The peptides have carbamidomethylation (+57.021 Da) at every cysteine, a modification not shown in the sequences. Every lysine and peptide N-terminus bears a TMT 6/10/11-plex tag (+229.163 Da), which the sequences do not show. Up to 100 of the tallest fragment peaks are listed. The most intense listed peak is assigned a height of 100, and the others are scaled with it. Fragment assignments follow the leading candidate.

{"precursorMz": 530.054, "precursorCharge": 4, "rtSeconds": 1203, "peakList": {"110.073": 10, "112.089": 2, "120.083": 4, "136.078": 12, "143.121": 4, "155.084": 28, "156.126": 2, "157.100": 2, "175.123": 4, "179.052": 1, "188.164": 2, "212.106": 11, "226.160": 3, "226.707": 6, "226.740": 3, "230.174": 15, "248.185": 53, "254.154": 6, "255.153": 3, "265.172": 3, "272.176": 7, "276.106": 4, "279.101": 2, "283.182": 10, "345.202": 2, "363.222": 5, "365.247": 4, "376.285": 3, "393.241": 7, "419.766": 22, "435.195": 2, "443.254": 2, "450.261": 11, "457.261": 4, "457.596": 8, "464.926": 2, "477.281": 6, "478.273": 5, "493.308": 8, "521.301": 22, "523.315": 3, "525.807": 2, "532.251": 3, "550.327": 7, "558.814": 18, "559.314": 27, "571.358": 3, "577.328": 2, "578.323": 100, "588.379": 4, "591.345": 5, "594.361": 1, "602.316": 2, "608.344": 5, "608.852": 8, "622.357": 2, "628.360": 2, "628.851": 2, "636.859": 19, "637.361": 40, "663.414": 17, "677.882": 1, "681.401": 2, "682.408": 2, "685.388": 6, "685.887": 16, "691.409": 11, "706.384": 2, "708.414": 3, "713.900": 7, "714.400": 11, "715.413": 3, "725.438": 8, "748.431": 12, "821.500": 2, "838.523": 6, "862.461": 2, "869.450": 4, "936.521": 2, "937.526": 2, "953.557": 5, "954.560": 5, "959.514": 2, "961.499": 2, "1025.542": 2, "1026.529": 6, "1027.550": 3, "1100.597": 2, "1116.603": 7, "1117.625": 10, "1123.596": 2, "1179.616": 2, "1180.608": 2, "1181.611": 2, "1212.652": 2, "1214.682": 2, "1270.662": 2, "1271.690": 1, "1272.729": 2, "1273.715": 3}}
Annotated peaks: -
Proposed peptide: none found

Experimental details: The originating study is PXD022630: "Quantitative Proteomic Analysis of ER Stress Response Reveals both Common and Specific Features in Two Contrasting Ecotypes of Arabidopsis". The origin of the sample is Arabidopsis thaliana. Recorded for this sample: material: whole seedlings. The proteins were cleaved with trypsin. Run on Q Exactive, fragmented with HCD.